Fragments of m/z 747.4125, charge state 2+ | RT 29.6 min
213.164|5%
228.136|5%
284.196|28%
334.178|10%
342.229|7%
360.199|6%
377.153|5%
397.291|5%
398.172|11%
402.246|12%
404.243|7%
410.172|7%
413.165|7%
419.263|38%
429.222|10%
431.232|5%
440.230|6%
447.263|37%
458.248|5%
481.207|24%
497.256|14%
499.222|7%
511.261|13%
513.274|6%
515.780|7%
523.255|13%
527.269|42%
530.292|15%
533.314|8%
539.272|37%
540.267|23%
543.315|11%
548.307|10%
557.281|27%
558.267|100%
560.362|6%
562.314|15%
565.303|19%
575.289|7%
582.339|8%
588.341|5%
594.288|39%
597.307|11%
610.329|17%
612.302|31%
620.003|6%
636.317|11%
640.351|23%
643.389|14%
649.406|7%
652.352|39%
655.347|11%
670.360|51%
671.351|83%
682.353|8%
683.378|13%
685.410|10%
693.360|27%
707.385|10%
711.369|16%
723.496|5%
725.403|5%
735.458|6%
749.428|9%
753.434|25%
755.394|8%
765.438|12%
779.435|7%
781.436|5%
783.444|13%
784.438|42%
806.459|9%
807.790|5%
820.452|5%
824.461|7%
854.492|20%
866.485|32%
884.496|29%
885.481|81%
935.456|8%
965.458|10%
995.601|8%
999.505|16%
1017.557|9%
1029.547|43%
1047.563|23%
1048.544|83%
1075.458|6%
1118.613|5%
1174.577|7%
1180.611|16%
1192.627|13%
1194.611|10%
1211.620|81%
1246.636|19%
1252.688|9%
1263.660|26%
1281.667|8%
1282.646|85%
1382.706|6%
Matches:
1. LVAYYTLIGAS[-18.0106]GQR 0.90
Mods: dehydration on S11
Intensity explained: 31%
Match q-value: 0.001
Protein's organism: Homo sapiens
Stretches of unproven order: L1-V2, G9-A10, G12-R14
Peaks accounted for:
  360.199 y3
  429.222 y4
  557.281 y6
  670.360 y7
  783.444 y8
  884.496 y9
  1047.563 y10
  1281.667 y12
  213.164 b2
  284.196 b3
  447.263 b4
  610.329 b5
  711.369 b6
  824.461 b7
  539.272 y6-18
  652.352 y7-18
  765.438 y8-18
  866.485 y9-18
  1029.547 y10-18
  1192.627 y11-18
  597.307 y11-17^2+
  1263.660 y12-18
  682.353 y13-17^2+
  693.360 b6-18
  806.459 b7-18
  683.378 a6
  334.178 int VAY
  398.172 int AYY
  499.222 int AYYT

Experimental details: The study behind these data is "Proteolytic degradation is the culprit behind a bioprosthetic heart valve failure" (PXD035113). The sample material stems from Homo sapiens. The peptides result from digestion with trypsin. Instrument = maXis.